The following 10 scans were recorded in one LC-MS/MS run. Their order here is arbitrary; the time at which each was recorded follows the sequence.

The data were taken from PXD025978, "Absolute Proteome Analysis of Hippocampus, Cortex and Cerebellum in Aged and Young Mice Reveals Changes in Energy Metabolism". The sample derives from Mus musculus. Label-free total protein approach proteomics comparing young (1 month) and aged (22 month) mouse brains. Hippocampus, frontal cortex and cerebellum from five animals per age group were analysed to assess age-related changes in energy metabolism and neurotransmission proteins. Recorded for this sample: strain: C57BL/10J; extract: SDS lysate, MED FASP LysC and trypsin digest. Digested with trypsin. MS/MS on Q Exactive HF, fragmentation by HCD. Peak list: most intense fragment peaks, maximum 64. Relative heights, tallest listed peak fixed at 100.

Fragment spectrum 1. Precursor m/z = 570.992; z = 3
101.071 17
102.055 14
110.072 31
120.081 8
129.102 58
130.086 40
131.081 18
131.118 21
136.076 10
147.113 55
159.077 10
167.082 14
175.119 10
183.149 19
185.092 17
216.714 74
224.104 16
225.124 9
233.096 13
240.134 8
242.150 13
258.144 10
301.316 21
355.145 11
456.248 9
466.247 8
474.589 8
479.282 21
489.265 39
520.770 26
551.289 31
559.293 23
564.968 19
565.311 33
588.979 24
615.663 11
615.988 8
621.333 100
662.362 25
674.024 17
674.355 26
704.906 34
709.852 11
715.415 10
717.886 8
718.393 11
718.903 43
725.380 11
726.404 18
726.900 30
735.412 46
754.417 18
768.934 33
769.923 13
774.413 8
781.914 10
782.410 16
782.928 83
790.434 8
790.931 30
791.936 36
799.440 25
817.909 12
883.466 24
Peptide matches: {"LQQRIDELNRGLQK": "99%"}
Peak annotations: y1 (147.113), y6 (715.415), y8++ (479.282), y12++ (735.412), y13++ (799.440), b2 (242.150), b6 (754.417), b7 (883.466), b11++ (662.362), b12++ (718.903), b13++ (782.928), y1-H2O (129.102), y1-NH3 (130.086), y2-NH3 (258.144), y12-H2O++ (726.404), y12-NH3++ (726.900), y13-H2O++ (790.434), y13-NH3++ (790.931), b2-NH3 (225.124), b13-NH3++ (774.413), p-NH3+++ (565.311), imm. Q (101.071), imm. E (102.055)
Retention time: 40.1 min

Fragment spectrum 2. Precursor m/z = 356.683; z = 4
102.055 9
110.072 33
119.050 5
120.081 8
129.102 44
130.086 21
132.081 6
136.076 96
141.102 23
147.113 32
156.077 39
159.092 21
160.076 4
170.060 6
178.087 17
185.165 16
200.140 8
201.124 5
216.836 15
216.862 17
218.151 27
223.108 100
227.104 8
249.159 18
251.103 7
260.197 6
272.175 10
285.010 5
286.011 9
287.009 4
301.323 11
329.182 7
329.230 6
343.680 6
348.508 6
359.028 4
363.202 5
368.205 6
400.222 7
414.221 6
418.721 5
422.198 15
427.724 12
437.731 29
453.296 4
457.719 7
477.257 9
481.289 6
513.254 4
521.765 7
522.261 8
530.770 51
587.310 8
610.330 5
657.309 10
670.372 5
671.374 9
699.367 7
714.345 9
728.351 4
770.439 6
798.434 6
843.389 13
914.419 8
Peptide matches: {"SYLWARYHEAK": "99%"}
Peak annotations: y1 (147.113), y2 (218.151), y7++ (437.731), y8++ (530.770), y9++ (587.310), b2 (251.103), y1-H2O (129.102), y1-NH3 (130.086), y2-H2O (200.140), y2-NH3 (201.124), y3-H2O (329.182), y8-H2O++ (521.765), y8-NH3++ (522.261), a2 (223.108), imm. E (102.055), imm. H (110.072), imm. Y (136.076), imm. W (159.092)
Retention time: 38.9 min

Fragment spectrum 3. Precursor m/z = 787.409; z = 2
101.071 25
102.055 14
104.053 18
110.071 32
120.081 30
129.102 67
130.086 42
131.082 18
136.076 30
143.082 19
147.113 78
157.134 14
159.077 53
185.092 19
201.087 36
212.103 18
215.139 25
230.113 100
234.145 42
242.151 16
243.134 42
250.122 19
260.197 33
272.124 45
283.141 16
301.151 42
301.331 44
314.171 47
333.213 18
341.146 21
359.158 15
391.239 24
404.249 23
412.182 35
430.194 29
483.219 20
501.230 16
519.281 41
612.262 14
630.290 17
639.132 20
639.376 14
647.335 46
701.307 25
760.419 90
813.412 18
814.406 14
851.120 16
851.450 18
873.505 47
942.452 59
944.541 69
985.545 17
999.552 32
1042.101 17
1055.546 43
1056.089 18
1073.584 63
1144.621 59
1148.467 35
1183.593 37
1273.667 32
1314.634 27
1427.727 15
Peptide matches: {"SAAAEAEAILQDAVSK": "99%"}
Peak annotations: y1 (147.113), y2 (234.145), y3 (333.213), y4 (404.249), y5 (519.281), y6 (647.335), y7 (760.419), y8 (873.505), y9 (944.541), y10 (1073.584), y11 (1144.621), y12 (1273.667), b2 (159.077), b3 (230.113), b4 (301.151), b5 (430.194), b6 (501.230), b8 (701.307), b11 (1055.546), y1-H2O (129.102), y1-NH3 (130.086), b3-H2O (212.103), b4-H2O (283.141), b5-H2O (412.182), b6-H2O (483.219), b7-H2O (612.262), a2 (131.082), int. AA (143.082), int. AE (201.087), int. LQ (242.151), int. AAE (272.124), int. EAI (314.171), imm. Q (101.071), imm. E (102.055)
Retention time: 94.9 min

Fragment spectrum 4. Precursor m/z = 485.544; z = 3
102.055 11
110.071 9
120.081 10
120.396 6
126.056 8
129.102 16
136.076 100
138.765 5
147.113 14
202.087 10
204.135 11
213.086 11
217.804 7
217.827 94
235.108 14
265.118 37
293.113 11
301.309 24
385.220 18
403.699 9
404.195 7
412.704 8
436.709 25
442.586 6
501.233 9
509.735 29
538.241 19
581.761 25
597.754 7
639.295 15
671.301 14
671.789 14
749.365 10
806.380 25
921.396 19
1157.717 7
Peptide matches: {"YESGPDGGEEMRK": "99%"}
Peak annotations: y1 (147.113), y6 (749.365), y7 (806.380), y7++ (403.699), y8 (921.396), y9++ (509.735), y10++ (538.241), y11++ (581.761), b2 (293.113), y1-H2O (129.102), a2 (265.118), int. PD (213.086), imm. E (102.055), imm. Y (136.076)
Retention time: 18.9 min

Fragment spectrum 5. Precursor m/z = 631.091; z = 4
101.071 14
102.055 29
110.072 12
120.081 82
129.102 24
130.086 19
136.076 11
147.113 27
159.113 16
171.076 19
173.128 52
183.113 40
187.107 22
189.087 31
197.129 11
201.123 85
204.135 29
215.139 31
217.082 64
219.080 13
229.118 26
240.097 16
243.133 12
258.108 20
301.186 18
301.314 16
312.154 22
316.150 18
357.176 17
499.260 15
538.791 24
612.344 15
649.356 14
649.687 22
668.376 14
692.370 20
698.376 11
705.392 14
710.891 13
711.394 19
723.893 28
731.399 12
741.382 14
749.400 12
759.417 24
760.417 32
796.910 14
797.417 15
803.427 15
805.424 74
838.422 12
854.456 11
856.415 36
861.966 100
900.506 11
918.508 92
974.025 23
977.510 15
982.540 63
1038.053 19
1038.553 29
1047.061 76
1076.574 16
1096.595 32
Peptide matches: {"LSEVEQLLYYLQNRRDSLPGK": "99%"}
Peak annotations: y1 (147.113), y2 (204.135), y3 (301.186), y12++ (723.893), y13++ (805.424), y14++ (861.966), y15++ (918.508), y16++ (982.540), y17++ (1047.061), y17+++ (698.376), y18++ (1096.595), y18+++ (731.399), y20+++ (803.427), b2 (201.123), y1-H2O (129.102), y1-NH3 (130.086), y2-NH3 (187.107), y13-NH3++ (796.910), y16-NH3++ (974.025), y17-H2O++ (1038.053), y17-NH3++ (1038.553), b2-H2O (183.113), b3-H2O (312.154), a2 (173.128), int. SE-CO (189.087), int. SE (217.082), int. EV (229.118), int. EQ-H2O (240.097), int. EQ (258.108), int. SEV (316.150), int. VEQ (357.176), imm. Q (101.071), imm. E (102.055), imm. Y (136.076), y13-NH3++ M+1 (797.417)
Retention time: 104.2 min

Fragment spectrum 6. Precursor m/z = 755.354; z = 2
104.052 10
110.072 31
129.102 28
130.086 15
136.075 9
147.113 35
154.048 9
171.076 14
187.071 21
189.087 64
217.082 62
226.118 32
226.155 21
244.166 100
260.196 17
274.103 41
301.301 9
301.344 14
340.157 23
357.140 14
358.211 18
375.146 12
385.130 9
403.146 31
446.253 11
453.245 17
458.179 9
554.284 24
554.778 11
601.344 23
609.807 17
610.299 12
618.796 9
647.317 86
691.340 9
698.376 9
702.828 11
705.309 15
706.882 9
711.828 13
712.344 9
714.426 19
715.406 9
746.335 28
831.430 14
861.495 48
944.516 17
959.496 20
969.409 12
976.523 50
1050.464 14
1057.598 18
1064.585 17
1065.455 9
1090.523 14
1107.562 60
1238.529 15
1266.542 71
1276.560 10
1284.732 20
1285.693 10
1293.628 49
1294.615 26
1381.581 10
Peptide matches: {"SEGEMDFLRSNPK": "99%"}
Peak annotations: y1 (147.113), y2 (244.166), y3 (358.211), y5 (601.344), y6 (714.426), y7 (861.495), y8 (976.523), y9 (1107.562), y9++ (554.284), y11 (1293.628), y11++ (647.317), b2 (217.082), b3 (274.103), b4 (403.146), b11 (1266.542), y1-H2O (129.102), y1-NH3 (130.086), y2-H2O (226.155), y8-NH3 (959.496), y10-H2O++ (609.807), y10-NH3++ (610.299), y12-H2O++ (702.828), a2 (189.087), int. EG (187.071), imm. M (104.052)
Retention time: 52.0 min

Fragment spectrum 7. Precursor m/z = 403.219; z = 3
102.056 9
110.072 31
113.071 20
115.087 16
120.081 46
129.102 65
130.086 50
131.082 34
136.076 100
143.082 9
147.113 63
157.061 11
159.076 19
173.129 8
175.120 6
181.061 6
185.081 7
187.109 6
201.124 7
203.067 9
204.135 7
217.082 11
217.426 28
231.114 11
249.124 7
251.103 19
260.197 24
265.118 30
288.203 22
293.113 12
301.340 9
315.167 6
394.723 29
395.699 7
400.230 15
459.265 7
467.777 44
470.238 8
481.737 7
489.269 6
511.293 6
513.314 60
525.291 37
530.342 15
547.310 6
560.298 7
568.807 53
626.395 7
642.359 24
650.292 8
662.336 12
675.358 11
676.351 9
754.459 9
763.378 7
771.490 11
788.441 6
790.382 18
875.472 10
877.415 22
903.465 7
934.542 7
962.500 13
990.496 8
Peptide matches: {"ASDYQRLNLK": "99%"}
Peak annotations: y1 (147.113), y2 (260.197), y6 (771.490), y7 (934.542), y7++ (467.777), y8++ (525.291), y9++ (568.807), b2 (159.076), y1-H2O (129.102), y1-NH3 (130.086), y5-NH3 (626.395), y6-NH3 (754.459), y7-NH3++ (459.265), y9-NH3++ (560.298), a2 (131.082), imm. Y (136.076)
Retention time: 34.8 min

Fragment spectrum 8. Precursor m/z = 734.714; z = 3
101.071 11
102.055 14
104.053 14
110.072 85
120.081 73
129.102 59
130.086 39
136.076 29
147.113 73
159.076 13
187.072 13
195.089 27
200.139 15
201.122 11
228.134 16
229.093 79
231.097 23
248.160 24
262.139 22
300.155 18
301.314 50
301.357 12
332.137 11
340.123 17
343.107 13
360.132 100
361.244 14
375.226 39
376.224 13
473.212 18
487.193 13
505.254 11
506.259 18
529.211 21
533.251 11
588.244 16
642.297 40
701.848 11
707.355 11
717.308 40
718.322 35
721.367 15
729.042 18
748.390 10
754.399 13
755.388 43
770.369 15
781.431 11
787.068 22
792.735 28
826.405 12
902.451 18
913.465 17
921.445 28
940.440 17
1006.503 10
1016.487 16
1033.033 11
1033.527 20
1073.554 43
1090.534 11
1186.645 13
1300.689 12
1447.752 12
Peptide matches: {"HGGNYLLFNLSEQRPDITK": "99%"}
Peak annotations: y1 (147.113), y2 (248.160), y3 (361.244), y9 (1073.554), y10 (1186.645), y11 (1300.689), y12 (1447.752), y18++ (1033.033), b2 (195.089), b5 (529.211), b6 (642.297), b7 (755.388), b8 (902.451), b9 (1016.487), b16++ (921.445), y1-H2O (129.102), y1-NH3 (130.086), p-NH3+++ (729.042), int. NL-CO (200.139), int. LS (201.122), int. NL (228.134), int. GGN (229.093), imm. Q (101.071), imm. E (102.055), imm. H (110.072), imm. F (120.081), imm. Y (136.076), y18++ M+1 (1033.527)
Retention time: 78.2 min

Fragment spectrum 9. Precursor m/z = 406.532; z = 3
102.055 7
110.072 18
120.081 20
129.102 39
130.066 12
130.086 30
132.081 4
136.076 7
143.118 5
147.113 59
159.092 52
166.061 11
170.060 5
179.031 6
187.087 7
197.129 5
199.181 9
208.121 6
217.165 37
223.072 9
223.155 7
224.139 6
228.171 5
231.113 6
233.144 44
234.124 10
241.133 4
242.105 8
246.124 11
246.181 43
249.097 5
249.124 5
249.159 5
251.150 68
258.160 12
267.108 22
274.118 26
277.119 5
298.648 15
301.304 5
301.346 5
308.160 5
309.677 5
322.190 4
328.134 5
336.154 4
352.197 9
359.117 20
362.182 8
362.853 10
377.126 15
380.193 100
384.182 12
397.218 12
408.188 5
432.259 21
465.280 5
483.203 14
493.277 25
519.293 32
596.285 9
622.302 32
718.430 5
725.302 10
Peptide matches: {"LHEICCSWVK": "99%"}
Peak annotations: y1 (147.113), y2 (246.181), y3 (432.259), y4 (519.293), y5 (622.302), b2 (251.150), b3 (380.193), b4 (493.277), b5 (596.285), b5++ (298.648), y1-H2O (129.102), y1-NH3 (130.086), y2-H2O (228.171), y3-NH3++ (208.121), b3-H2O (362.182), a2 (223.155), a3 (352.197), a4 (465.280), int. SW-CO (246.124), int. HE-H2O (249.097), int. HE (267.108), int. SW (274.118), int. CSW-H2O (359.117), int. CSW (377.126), int. HEIC (483.203), imm. E (102.055), imm. H (110.072), imm. W (159.092)
Retention time: 60.1 min

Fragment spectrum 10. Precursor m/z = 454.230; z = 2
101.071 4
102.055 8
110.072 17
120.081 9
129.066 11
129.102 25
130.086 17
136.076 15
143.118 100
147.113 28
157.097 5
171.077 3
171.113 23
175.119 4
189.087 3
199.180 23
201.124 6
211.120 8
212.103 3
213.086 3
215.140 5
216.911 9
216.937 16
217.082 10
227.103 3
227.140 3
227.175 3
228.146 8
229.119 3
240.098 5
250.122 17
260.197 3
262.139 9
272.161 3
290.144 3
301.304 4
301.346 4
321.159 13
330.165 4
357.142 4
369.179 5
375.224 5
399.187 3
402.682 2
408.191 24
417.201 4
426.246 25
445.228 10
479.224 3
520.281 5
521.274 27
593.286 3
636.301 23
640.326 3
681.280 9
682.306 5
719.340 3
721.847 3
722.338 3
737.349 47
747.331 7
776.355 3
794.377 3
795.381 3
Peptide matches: {"GLTDLSACK": "99%"}
Peak annotations: y1 (147.113), y2 (250.122), y3 (321.159), y4 (408.191), y5 (521.274), y6 (636.301), y7 (737.349), y7++ (369.179), b2 (171.113), b3 (272.161), y1-H2O (129.102), y1-NH3 (130.086), y7-H2O (719.340), b7-H2O (640.326), a2 (143.118), p-H2O++ (445.228), int. TD-CO (189.087), int. LS (201.124), int. LT (215.140), int. TD (217.082), int. DL (229.119), int. LTD (330.165)
Retention time: 48.2 min